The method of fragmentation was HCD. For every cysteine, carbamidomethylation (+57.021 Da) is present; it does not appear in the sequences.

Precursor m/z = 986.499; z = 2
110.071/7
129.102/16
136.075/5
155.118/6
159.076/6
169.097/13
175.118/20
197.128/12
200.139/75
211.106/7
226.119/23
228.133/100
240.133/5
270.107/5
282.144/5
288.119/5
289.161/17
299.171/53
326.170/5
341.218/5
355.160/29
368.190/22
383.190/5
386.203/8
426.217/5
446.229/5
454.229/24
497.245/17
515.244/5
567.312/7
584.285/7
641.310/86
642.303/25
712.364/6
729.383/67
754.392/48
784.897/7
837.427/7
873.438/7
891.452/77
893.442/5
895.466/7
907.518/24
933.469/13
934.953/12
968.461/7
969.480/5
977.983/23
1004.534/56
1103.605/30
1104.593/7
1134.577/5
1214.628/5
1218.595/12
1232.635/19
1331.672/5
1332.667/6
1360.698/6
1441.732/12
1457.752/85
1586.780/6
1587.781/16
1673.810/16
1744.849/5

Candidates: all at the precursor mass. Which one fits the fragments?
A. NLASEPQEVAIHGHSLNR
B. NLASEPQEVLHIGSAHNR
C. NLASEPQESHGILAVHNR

B; NLASEPQEVLHIGSAHNR.

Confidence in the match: very high
Labelled peaks: imm H = 110.07 | int(AS) = 159.08 | y1 = 175.12 | a2 = 200.14 | b2-17 = 211.11 | int(PQ) = 226.12 | b2 = 228.13 | int(ASE-18) = 270.11 | b3-17 = 282.14 | int(ASE) = 288.12 | y2 = 289.16 | b3 = 299.17 | int(EPQ) = 355.16 | b4-18 = 368.19 | b4 = 386.20 | y3 = 426.22 | int(PQEV) = 454.23 | b5 = 515.24 | int(PQEVL) = 567.31 | y5 = 584.29 | y6 = 641.31 | y13^2 = 729.38 | y7 = 754.39 | y14-18^2 = 784.90 | y15^2 = 837.43 | y8-18 = 873.44 | y8 = 891.45 | b9 = 968.46 | parent-17^2 = 977.98 | y9 = 1004.53 | y10 = 1103.61 | y11-18 = 1214.63 | b11 = 1218.60 | y11 = 1232.64 | b12 = 1331.67 | b12 isotope = 1332.67 | y12 = 1360.70 | y13 = 1457.75 | y14 = 1586.78 | y15 = 1673.81 | y16 = 1744.85